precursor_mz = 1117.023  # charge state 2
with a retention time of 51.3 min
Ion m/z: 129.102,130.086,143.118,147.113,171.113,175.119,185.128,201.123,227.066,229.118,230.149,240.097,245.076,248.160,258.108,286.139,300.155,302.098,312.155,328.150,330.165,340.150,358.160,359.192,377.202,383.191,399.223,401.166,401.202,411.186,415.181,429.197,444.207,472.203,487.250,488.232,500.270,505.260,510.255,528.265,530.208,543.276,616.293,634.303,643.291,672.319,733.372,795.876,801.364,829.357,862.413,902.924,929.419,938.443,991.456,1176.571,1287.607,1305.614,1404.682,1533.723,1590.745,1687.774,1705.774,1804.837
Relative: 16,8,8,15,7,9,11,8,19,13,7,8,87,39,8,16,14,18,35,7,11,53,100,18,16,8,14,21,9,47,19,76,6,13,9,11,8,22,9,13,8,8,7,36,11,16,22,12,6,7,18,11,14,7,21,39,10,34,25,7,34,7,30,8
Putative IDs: {"EDIAVN(+0.98)GEVEGKEEVEQETK": 0.99}
Modifications: deamidation on N6; Elemental formula: C92H149N23O41; Calculated mass: 2232.0281 Da; Intensity explained: 90%; Backbone bonds with an ion: 17 of 19; Neutral mass: 2232.031 Da
Peak assignments: y1-H2O at 129.102 | y1-NH3 at 130.086 | AV-CO internal at 143.118 | y1 at 147.113 | AV internal at 171.113 | IA internal at 185.128 | DI-CO internal at 201.123 | b2-H2O at 227.066 | DI internal at 229.118 | y2-H2O at 230.149 | EQ-H2O internal at 240.097 | b2 at 245.076 | y2 at 248.160 | EQ internal at 258.108 | AVN(+0.98) internal at 286.139 | DIA internal at 300.155 | N(+0.98)GE internal at 302.098 | a3 at 330.165 | b3-H2O at 340.150 | b3 at 358.160 | y3-H2O at 359.192 | y3 at 377.202 | DIAV internal at 399.223 | VN(+0.98)GE internal at 401.166 | a4 at 401.202 | b4-H2O at 411.186 | GEVE internal at 415.181 | b4 at 429.197 | EGKE internal at 444.207 | y4-H2O at 487.250 | y4-NH3 at 488.232 | a5 at 500.270 | y4 at 505.260 | b5-H2O at 510.255 | b5 at 528.265 | y5-H2O at 616.293 | y5 at 634.303 | b6 at 643.291 | y6 at 733.372 | y14(2+) at 795.876 | a8 at 801.364 | b8 at 829.357 | y7 at 862.413 | y16(2+) at 902.924 | y17(2+) at 938.443 | y8 at 991.456 | y10 at 1176.571 | y11-H2O at 1287.607 | y11 at 1305.614 | y12 at 1404.682 | y13 at 1533.723 | y14 at 1590.745 | y15-H2O at 1687.774 | y15 at 1705.774 | y16 at 1804.837

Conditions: Species of origin: Homo sapiens. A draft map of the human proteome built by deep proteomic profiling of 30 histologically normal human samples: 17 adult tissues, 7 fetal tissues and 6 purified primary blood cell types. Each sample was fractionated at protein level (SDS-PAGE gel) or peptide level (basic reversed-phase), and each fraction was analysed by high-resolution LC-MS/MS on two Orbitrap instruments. Conditions of this sample: clinical group: histologically normal; time: fetal; material: brain; extract: basic reversed-phase peptide fractionation; method: basic reversed-phase fractionation, LTQ Orbitrap Elite; fraction: 21. The proteins had been digested by trypsin. Peptides were fragmented with HCD.